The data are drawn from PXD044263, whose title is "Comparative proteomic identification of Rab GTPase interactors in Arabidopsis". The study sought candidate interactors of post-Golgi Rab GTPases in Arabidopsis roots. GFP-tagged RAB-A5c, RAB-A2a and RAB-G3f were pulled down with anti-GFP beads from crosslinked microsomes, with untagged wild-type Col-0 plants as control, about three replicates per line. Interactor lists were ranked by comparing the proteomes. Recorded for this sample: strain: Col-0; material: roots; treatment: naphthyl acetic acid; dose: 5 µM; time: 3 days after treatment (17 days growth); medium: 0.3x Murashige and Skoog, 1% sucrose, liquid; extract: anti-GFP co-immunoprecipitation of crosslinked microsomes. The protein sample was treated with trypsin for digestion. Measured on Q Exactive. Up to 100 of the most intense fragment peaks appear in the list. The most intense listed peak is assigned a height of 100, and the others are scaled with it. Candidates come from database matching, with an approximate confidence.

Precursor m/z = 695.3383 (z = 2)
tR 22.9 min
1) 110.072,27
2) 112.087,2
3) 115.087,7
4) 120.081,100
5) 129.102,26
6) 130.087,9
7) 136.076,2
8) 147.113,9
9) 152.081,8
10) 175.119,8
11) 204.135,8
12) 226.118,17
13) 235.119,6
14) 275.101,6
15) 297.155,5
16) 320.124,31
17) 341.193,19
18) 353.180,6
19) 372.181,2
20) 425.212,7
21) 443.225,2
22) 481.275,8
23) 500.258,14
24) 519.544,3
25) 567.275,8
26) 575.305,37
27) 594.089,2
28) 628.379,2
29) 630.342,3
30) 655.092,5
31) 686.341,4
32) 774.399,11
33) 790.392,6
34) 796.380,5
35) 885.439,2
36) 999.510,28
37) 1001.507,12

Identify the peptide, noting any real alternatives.
DGFAPQAQPHHGK [99%]

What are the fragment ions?
147.113 [y1+]; 204.135 [y2+]; 341.193 [y3+]; 575.305 [y5+]; 774.399 [y7+]; 999.510 [y9+]; 500.258 [y9++]; 320.124 [b3+]; 129.102 [y1-H2O+]; 130.087 [y1-NH3+]; 885.439 [y8-NH3+]; 443.225 [y8-NH3++]; 226.118 [PQ internal]; 235.119 [PH internal]; 297.155 [APQ internal]; 425.212 [PQAQ internal]; 110.072 [H immonium]; 120.081 [F immonium]